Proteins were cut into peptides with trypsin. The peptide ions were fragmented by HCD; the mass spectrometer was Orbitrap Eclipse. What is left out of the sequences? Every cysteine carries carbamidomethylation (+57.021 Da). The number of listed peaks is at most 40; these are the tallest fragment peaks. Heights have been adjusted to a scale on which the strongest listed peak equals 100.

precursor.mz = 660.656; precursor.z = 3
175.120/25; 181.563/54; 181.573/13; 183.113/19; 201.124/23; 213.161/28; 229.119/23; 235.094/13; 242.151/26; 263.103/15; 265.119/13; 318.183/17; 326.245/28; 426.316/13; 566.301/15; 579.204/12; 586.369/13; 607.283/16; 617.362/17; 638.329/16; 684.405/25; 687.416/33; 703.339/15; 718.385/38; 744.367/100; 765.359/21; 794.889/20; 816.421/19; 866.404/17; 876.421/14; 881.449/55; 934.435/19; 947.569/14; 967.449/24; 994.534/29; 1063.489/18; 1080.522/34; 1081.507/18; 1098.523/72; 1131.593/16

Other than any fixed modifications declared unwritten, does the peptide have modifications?
No modification to report.

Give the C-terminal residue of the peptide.
Arginine, i.e. R.

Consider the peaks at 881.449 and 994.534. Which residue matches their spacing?
The difference is 113.085, which corresponds to leucine or isoleucine (L/I), residue mass 113.084.

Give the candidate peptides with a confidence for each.
LDYTPDGSHLYGSSLQAR
Match probability: 99%

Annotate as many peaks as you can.
175.120 [y1]; 201.124 [a2]; 229.119 [b2]; 566.301 [y10 2+]; 607.283 [PDGSHL internal]; 638.329 [y12 2+]; 718.385 [y7]; 744.367 [y14 2+]; 794.889 [y15 2+]; 876.421 [y16 2+]; 881.449 [y8]; 994.534 [y9]; 1081.507 [b10-H2O]; 1131.593 [y10]